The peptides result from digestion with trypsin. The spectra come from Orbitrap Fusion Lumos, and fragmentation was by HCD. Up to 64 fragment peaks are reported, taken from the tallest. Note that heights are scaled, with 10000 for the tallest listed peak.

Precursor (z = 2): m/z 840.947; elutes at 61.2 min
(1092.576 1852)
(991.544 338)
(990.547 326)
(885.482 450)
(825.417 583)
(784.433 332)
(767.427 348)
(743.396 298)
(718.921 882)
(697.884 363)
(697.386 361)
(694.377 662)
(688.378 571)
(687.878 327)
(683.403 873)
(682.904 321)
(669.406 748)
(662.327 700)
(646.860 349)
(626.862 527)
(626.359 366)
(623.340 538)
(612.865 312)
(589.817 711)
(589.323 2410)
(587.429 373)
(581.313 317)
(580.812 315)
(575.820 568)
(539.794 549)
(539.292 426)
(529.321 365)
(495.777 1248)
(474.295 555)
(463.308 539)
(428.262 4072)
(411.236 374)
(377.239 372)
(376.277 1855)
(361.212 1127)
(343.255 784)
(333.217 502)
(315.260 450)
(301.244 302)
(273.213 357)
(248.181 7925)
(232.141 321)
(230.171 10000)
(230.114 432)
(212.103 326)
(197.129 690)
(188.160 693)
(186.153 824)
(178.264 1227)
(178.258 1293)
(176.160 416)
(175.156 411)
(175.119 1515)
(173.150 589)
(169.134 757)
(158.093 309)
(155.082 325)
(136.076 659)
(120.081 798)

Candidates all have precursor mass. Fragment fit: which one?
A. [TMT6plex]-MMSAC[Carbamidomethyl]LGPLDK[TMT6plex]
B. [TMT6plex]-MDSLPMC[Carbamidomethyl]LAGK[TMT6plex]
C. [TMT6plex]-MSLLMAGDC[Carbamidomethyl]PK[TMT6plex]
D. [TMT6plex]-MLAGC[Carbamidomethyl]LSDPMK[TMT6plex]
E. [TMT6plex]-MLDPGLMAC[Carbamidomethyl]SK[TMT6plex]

Answer: E

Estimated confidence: confident, 99%
Assignments:
| m/z | ion |
|---|---|
| 230.171 | tag ion |
| 589.323 | b3 |
| 376.277 | y1 |
| 1092.576 | y8 |
| 361.212 | b1 |
| 694.377 | y4 |
| 825.417 | y5 |
| 474.295 | b2 |
| 463.308 | y2 |
| 623.340 | y3 |
| 333.217 | a1 |
| 743.396 | b5 |